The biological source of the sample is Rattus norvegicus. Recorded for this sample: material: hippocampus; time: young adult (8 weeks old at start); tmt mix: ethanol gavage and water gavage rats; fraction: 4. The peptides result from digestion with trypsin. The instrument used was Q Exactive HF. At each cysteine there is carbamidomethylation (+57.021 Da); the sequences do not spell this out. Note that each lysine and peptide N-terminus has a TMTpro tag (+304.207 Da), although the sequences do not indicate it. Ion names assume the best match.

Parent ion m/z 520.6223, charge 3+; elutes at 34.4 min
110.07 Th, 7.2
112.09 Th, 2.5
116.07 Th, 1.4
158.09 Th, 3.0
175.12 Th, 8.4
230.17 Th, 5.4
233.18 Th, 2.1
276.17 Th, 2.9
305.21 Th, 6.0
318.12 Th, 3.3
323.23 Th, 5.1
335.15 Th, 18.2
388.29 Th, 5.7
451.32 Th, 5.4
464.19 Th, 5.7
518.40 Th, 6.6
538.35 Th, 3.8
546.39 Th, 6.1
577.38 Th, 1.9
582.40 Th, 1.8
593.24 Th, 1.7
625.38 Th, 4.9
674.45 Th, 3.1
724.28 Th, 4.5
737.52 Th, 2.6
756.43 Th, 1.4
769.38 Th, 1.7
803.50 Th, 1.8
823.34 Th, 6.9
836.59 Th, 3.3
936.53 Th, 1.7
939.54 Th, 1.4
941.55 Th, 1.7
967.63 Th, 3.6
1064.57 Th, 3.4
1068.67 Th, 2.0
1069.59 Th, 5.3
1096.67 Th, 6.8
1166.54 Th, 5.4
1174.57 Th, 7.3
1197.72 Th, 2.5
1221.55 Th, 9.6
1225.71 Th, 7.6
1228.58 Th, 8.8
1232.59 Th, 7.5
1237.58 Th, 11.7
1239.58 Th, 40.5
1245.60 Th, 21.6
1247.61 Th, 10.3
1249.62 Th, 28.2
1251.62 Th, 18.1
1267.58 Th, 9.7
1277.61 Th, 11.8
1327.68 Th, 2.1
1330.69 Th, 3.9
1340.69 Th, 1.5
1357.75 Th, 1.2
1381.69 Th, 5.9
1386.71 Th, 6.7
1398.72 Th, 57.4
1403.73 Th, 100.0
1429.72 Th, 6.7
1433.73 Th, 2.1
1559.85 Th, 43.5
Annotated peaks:
y1 +R: 175.12
y2 +C: 335.15
y3 +E: 464.19
y4 +E: 593.24
y5 +M: 724.28
y6 +V: 823.34
b1 +K: 737.52
b2 +V: 836.59
b3 +M: 967.63
b4 +E: 1096.67
b5 +E: 1225.71
y1-NH3: 158.09
y2-NH3: 318.12
a4: 1068.67
a5: 1197.72
parent: 1559.85
imm. R-NH3: 112.09
tag ion: 305.21
Matches: {"KVMEECR": "90%"}
PTMs: only the fixed ones
Elemental formula: C53[13C]14H116N14[15N]4O19S2
Calculated mass: 1558.8457 Da
Mass error: -0.4 ppm
Source protein: Vesicle-associated membrane protein-associated protein B (Vapb, Q9Z269)
Residues: 168-174
Residues the ladder does not order: none